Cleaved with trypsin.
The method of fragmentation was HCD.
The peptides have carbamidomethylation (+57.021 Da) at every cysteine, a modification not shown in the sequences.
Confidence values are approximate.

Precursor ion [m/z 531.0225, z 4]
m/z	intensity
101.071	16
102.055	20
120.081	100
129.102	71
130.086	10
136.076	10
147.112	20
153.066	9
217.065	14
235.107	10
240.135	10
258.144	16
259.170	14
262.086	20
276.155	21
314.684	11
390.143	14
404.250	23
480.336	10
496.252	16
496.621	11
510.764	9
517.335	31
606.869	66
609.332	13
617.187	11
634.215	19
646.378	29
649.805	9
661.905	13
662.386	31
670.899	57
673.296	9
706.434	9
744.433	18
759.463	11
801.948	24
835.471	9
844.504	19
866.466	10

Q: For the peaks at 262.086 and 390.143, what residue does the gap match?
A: Measured gap 128.057 versus residue mass 128.059: a match to glutamine (Q).

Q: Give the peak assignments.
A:
* 147.112 = y1 +K
* 276.155 = y2 +E
* 404.250 = y3 +K
* 517.335 = y4 +L
* 259.170 = y4++
* 646.378 = y5 +E
* 759.463 = y6 +L
* 606.869 = y10++
* 670.899 = y11++ +Q
* 744.433 = y12++ +F
* 496.621 = y12+++
* 801.948 = y13++ +D
* 866.466 = y14++ +E
* 262.086 = b2 +M[Oxidation]N
* 390.143 = b3 +Q
* 634.215 = b5 +ED
* 129.102 = y1-H2O
* 130.086 = y1-NH3
* 258.144 = y2-H2O
* 314.684 = y5-H2O++
* 662.386 = y11-NH3++
* 617.187 = b5-NH3
* 673.296 = b11-NH3++
* 101.071 = immonium Q
* 102.055 = immonium E
* 120.081 = immonium F

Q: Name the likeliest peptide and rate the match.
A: M[Oxidation]NQEDFQSRPILELKEK
ID confidence: 99%

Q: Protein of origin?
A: Engulfment and cell motility protein 1 (ELMO1, Q92556), residues 523 to 539.

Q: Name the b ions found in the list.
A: b2, b3 and b5.

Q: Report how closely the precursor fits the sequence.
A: Computed m/z 531.0216, giving +1.7 ppm error.

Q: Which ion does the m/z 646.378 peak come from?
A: It is y5 at m/z 646.378: the last 5 residues (ELKEK), charge 1+.